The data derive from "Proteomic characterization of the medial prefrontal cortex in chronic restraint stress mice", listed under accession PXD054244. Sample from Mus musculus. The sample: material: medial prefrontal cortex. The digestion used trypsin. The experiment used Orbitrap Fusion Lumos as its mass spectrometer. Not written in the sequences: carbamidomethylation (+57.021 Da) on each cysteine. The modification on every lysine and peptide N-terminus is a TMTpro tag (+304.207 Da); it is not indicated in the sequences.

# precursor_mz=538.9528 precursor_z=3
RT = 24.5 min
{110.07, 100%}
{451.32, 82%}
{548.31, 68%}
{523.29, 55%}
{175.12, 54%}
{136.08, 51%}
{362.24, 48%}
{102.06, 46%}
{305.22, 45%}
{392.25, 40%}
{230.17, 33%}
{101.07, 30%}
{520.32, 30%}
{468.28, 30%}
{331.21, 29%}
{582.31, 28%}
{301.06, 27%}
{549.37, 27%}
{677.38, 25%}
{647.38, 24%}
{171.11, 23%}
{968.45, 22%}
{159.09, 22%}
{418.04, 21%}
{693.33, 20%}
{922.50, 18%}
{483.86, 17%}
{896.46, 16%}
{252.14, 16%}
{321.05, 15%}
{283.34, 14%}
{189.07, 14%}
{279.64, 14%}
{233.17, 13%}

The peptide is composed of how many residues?
Its length is 11 residues.

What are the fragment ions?
101.07 imm(Q), 102.06 imm(E), 110.07 imm(H), 159.09 imm(W), 175.12 y1, 305.22 whole tag, 331.21 y3, 362.24 b1, 468.28 y4, 520.32 a2, 548.31 b2, 582.31 y5, 647.38 b3, 693.33 y6-NH3, 968.45 y8

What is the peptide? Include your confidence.
GWVEEQNHGVR, near certain, 99%

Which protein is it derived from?
Sentrin-specific protease 2 (Senp2, Q91ZX6), residues 254 to 264.

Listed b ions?
b1, b2 and b3.

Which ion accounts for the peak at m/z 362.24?
m/z 362.24 is identified as b1, representing the first residue (G), charge 1+.

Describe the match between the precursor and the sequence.
Error +8.1 ppm vs. calculated m/z 538.9484.